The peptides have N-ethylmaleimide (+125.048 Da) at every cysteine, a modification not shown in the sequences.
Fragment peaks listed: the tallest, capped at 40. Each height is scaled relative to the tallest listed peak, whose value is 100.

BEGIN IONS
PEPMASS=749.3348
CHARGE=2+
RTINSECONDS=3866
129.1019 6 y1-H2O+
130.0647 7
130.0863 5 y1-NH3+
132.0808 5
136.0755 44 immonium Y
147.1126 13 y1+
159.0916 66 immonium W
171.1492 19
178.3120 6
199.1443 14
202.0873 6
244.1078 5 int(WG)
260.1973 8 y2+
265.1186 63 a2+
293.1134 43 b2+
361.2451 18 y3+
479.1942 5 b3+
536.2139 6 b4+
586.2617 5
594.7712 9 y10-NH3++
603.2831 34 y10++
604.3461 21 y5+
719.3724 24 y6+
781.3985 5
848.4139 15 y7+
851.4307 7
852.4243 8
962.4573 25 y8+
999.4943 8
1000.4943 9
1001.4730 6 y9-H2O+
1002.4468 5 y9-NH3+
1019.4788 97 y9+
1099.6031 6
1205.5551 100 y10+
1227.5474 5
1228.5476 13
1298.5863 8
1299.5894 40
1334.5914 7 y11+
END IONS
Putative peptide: YEWGNEDGWTLK
Probability: 99%
Bond coverage: 10 of 11; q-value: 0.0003; Measured neutral mass: 1496.655 Da; Residues whose order the peaks leave open: G8-W9

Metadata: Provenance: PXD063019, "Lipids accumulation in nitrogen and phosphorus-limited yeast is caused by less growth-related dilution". Species in the dataset: Yarrowia lipolytica and Rhodotorula toruloides. The sample: strain: IFO0880; material: cells; method: label-free data-dependent acquisition, Orbitrap Fusion Lumos. Proteins were cut into peptides with trypsin. MS/MS fragmentation: HCD.